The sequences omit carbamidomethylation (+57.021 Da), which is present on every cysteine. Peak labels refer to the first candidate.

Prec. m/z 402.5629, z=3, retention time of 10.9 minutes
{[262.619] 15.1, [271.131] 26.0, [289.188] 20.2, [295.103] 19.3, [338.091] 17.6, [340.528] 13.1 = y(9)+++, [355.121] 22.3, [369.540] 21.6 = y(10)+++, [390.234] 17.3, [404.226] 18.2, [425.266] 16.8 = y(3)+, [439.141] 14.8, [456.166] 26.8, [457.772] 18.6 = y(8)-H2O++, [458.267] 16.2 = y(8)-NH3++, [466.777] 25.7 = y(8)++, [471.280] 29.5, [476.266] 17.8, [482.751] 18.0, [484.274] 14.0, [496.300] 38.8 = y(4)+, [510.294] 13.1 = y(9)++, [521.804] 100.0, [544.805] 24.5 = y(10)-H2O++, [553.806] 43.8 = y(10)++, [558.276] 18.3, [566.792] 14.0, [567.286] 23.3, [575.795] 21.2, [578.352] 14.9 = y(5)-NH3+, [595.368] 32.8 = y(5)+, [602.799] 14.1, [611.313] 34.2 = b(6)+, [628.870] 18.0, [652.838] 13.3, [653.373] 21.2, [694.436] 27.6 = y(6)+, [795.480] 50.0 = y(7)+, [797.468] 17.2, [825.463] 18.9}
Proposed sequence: VSSHTVVAHIR
Reliability: 0.99
Modified residues: none | Calculated monoisotopic mass: 1204.6677 Da | Precursor error: -0.6 ppm | Bond coverage: 8 of 10 | Source protein: Class II glutamine amidotransferase domain protein (MXAN_4346, Q1D4A4) | Protein positions: 70-80 | Neutral mass: 1204.667 Da | Order not shown by the fragments: H9-R11
Probable second peptide in the scan: CGHTITVRPAGATAAK/4 at m/z 403.47, with y(3)+ 289.188, b(3)+ 355.121, y(4)+ 390.234, b(4)+ 456.166

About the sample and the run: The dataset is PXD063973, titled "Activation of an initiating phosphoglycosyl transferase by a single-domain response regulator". The sample analysed here came from Myxococcus xanthus DK 1622. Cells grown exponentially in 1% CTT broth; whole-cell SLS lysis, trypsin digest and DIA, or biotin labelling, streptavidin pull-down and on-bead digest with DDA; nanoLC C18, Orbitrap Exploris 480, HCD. Experimental condition: strain: DK1622 background; material: cells. The peptides come from proteins digested with trypsin. The peptide ions were fragmented by HCD; the mass spectrometer was Orbitrap Exploris 480.